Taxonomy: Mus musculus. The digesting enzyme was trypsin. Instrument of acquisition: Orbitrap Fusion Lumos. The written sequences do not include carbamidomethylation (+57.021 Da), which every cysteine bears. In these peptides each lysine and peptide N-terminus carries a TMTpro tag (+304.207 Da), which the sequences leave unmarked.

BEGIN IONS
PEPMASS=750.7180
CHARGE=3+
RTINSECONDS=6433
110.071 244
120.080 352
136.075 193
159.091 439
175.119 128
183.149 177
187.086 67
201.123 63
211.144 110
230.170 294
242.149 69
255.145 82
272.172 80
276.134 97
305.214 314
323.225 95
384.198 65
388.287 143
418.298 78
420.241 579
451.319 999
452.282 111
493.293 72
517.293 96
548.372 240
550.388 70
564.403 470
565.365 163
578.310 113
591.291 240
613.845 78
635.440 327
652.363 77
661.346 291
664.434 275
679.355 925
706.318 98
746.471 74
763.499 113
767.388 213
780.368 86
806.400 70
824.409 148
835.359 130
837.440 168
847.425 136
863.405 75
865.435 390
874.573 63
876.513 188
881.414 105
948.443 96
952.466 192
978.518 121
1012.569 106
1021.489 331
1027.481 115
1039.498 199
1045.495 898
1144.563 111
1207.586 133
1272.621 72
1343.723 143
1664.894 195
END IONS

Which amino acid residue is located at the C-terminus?
Arginine (R)

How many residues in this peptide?
Length: 17 residues.

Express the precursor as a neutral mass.
The value is 2249.132 Da, the product of (m/z − 1.00728) and 3.

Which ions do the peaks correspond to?
W immonium	159.091
y1	175.119
y2-NH3	255.145
y2	272.172
whole tag	305.214
b1	420.241
b3	578.310
y5	591.291
b4-H2O	661.346
b4	679.355
y6	706.318
y7	835.359
a5	837.440
b5-H2O	847.425
b5	865.435
y8	948.443
b6	978.518
y9-H2O	1027.481
y9	1045.495
y10	1144.563
y11	1272.621

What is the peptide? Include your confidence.
DASTWIQVPLEDTMSPR
Confidence in the match: 99%
Other candidates: none
Looks chimeric with: DPYSGQSVSLFQALK (3+, m/z 750.09): y1 451.319, b2 517.293, y2 564.403, y3 635.440, y4 763.499, b4 767.388, b5 824.409, b6 952.466, b7 1039.498